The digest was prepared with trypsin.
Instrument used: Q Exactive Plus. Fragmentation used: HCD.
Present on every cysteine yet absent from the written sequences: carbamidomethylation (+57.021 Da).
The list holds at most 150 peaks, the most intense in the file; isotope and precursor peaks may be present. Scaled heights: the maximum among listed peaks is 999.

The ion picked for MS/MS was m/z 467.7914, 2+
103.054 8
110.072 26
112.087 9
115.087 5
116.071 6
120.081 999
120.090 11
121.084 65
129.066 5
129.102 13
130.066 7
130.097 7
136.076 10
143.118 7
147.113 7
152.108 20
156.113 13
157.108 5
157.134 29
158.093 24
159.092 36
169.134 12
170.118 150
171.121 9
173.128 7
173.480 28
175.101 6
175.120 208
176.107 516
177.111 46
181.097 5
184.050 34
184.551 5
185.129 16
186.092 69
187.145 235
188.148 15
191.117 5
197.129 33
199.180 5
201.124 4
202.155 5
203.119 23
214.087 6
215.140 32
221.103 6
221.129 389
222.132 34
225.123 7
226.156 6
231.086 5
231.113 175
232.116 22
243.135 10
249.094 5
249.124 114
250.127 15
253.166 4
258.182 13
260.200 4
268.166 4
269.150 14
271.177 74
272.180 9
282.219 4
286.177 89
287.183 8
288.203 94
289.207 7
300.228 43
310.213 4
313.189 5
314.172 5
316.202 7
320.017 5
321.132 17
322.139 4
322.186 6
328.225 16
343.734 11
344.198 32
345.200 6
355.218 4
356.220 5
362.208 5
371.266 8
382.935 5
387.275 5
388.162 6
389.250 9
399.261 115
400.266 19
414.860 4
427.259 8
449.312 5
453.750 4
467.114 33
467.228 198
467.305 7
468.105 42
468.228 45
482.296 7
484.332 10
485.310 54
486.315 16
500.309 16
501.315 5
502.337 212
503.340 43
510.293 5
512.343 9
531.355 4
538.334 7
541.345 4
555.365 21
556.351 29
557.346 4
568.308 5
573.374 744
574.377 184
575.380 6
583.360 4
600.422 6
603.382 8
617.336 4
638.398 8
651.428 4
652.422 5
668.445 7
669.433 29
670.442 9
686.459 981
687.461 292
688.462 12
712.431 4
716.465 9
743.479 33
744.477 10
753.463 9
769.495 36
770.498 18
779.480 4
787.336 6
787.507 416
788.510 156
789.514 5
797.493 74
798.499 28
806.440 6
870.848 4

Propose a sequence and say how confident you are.
FTLAK[+86.0368]IR - 0.90

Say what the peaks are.
imm. F	120.081
y5+	686.459
y4+	573.374
y6+	787.507
a2+	221.129
y5+ 13C	687.461
internal TL-CO	187.145
y3+	502.337
y1+	175.120
y4+ 13C	574.377
b2-H2O+	231.113
y6+ 13C	788.510
internal LAK[+86.0368]	399.261
b2+	249.124
y2+	288.203
internal AK[+86.0368]	286.177
y2-NH3+	271.177
imm. F 13C	121.084
y3-NH3+	485.310
internal K[+86.0368]I-CO	300.228
y3+ 13C	503.340
y6-H2O+	769.495
a2+ 13C	222.132
internal TL-H2O	197.129
internal TL	215.140
b3-H2O+	344.198
y4-NH3+	556.351
internal LA-CO	157.134
y5-NH3+	669.433
y1-NH3+	158.093
b2-H2O+ 13C	232.116
y4-H2O+	555.365
internal LAK[+86.0368] 13C	400.266
y6-H2O+ 13C	770.498
y3-NH3+ 13C	486.315
internal K[+86.0368]I	328.225
internal TLAK[+86.0368]	500.309
internal LA	185.129
b2+ 13C	250.127
internal TL-CO 13C	188.148
internal AK[+86.0368]-CO	258.182
y5+ 13C2	688.462
y5++	343.734
y2-NH3+ 13C	272.180
internal LAK[+86.0368]I	512.343
y5-NH3+ 13C	670.442
imm. R-NH3	112.087
internal AK[+86.0368] 13C	287.183
y2+ 13C	289.207
y4+ 13C2	575.380
b3-H2O+ 13C	345.200
internal TLAK[+86.0368] 13C	501.315
b3+	362.208
y6+ 13C2	789.514
y1-H2O+	157.108

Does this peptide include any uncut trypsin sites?
No missed sites.

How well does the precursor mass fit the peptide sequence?
The deviation from the calculated m/z of 467.7897 is +3.7 ppm.